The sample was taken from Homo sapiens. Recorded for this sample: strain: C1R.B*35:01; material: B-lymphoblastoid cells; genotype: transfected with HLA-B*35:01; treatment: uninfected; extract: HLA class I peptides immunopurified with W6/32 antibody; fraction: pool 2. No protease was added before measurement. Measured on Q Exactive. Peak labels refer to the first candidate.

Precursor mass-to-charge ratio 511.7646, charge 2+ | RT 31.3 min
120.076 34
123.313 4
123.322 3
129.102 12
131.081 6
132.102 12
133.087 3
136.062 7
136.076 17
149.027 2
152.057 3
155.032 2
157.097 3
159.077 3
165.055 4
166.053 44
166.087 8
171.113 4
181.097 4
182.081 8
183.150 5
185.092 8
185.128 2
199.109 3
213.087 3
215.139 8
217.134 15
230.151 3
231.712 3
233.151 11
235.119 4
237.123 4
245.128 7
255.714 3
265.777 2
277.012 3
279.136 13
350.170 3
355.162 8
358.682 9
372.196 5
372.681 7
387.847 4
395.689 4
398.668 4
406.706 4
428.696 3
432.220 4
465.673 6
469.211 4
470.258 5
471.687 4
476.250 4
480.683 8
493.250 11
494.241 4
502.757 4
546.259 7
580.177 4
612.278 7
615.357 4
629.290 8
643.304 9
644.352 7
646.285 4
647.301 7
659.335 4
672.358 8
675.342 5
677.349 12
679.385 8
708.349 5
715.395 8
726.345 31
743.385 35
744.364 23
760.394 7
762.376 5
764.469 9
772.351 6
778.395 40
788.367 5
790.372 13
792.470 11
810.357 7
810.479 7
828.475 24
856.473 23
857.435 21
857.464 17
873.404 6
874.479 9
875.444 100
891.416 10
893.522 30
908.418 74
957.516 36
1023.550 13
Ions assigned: y1+ 132.102; y2+ 233.151; y6+ 677.349; y7+ 778.395; y8+ 875.444; b2+ 245.128; b6+ 675.342; b7+ 790.372; b7++ 395.689; b8+ 891.416; y2-H2O+ 215.139; y6-H2O+ 659.335; y8-H2O+ 857.435; b7-H2O+ 772.351; b8-H2O+ 873.404; a2+ 217.134; a7+ 762.376; p-H2O++ 502.757; int(PTKSND) 643.304
Leading candidate: FPTKSNDTL, 0.99
PTMs: none
Chemical formula: C45H71N11O16
Monoisotopic mass: 1021.5080 Da
Mass error: +6.5 ppm
Share of listed intensity explained: 28%
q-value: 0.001
Protein: Centrosomal protein of 295 kDa (CEP295, Q9C0D2)
Protein positions: 1567-1575
Protein's organism: Homo sapiens
Measured neutral mass: 1021.515 Da
Residues the ladder does not order: K4-N6